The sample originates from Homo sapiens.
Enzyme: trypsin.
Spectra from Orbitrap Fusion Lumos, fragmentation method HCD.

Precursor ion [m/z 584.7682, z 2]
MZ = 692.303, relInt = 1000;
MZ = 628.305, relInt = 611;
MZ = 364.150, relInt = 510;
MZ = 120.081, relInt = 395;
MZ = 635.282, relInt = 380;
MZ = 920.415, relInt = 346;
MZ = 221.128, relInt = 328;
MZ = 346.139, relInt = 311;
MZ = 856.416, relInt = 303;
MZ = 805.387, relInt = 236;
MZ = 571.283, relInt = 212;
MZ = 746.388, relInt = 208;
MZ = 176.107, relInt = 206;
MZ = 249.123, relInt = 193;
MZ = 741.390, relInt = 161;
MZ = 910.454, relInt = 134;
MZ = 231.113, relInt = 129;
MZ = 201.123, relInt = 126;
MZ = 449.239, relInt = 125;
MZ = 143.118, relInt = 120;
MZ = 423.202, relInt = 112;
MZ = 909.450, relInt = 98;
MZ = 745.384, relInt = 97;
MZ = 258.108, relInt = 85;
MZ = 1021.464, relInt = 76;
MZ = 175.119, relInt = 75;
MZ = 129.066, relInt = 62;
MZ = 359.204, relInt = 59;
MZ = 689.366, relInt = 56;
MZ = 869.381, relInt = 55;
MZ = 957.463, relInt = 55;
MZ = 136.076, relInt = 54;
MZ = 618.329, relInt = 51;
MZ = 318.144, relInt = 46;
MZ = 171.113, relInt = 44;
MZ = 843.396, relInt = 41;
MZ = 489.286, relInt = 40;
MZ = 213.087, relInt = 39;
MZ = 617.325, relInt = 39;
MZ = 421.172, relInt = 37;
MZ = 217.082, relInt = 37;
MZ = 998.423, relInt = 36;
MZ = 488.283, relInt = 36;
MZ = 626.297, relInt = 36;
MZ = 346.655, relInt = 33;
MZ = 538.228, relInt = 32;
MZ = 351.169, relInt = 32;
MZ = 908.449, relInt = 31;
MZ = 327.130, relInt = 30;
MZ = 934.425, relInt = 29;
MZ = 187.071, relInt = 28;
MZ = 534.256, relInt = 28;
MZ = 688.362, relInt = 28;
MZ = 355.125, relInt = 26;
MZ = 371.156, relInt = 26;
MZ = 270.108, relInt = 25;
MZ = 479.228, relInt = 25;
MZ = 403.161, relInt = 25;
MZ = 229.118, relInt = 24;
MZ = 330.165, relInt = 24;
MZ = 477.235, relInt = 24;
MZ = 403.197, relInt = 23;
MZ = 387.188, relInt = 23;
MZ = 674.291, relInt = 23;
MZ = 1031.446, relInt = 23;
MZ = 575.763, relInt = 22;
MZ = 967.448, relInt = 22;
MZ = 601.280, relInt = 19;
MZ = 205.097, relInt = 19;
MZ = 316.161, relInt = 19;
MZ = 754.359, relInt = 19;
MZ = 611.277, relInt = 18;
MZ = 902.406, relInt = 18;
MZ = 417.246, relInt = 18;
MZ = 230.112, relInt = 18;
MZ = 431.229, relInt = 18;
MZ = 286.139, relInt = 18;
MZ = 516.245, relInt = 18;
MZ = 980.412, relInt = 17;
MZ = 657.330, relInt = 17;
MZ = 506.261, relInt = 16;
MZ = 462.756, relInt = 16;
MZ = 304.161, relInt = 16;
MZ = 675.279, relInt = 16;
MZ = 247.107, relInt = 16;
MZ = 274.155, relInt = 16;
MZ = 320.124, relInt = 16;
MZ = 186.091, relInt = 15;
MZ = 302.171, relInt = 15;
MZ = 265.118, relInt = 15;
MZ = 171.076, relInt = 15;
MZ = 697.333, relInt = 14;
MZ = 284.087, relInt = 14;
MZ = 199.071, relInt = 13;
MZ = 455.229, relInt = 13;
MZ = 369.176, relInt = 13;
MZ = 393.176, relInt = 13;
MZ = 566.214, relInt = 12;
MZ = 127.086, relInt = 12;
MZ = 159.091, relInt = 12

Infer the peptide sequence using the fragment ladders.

A precursor at m/z 584.7682 with charge 2+ means a neutral mass of 1167.522 Da.

The y ladder begins at 19.018 (water plus a proton) and is read from the C-terminus:
y1 175.119: +156.101 = R
y3 423.202: +248.083 = a gap that may be M(+15.99) + T (this step gives no order)
y4 538.228: +115.026 = D
y5 635.282: +97.054 = P
y6 692.303: +57.021 = G
y7 805.387: +113.084 = L/I
y8 920.415: +115.028 = tentatively D
y9 1021.464: +101.049 = T
Last y ion to whole peptide (MH+): 147.07 = F

b ladder (N-terminus first), start = proton (1.007):
b2 249.123: +248.116 = a gap that may be F + T (this step gives no order)
b3 364.150: +115.027 = tentatively D
b4 477.235: +113.085 = L/I
b5 534.256: +57.021 = G

The steps fix FT<115.027>LGPD<248.083>R, where a mass stands for residues that they leave open. Mass does not tell L from I, so L stands for either.

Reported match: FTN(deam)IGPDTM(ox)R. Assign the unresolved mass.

115.027 Da is N(deam), whose residues add up to 115.027.
248.083 Da is TM(ox), whose residues add up to 248.083.
The whole peptide comes to 1167.523 Da, against 1167.522 measured.

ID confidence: confident, 99%
Marked peaks: 120.081 is F immonium, 143.118 is internal IG-CO, 171.113 is internal IG, 175.119 is y1, 199.071 is internal TN(deam)-H2O, 201.123 is internal N(deam)I-CO, 213.087 is internal PD, 217.082 is internal TN(deam), 221.128 is a2, 229.118 is internal N(deam)I, 231.113 is b2-H2O, 249.123 is b2, 270.108 is internal GPD, 286.139 is internal N(deam)IG, 318.144 is y5^2, 330.165 is internal TN(deam)I, 346.139 is b3-H2O, 346.655 is y6^2, 359.204 is y3-CH4SO, 364.150 is b3, 371.156 is internal GPDT, 387.188 is internal TN(deam)IG, 403.197 is y7^2, 423.202 is y3, 449.239 is a4, 477.235 is b4, 506.261 is a5, 516.245 is b5-H2O, 534.256 is b5, 538.228 is y4, 571.283 is y5-CH4SO, 575.763 is prec-H2O^2, 628.305 is y6-CH4SO, 635.282 is y5, 674.291 is y6-H2O, 675.279 is y6-NH3, 692.303 is y6, 741.390 is y7-CH4SO, 805.387 is y7, 856.416 is y8-CH4SO, 902.406 is y8-H2O, 920.415 is y8, 957.463 is y9-CH4SO, 1021.464 is y9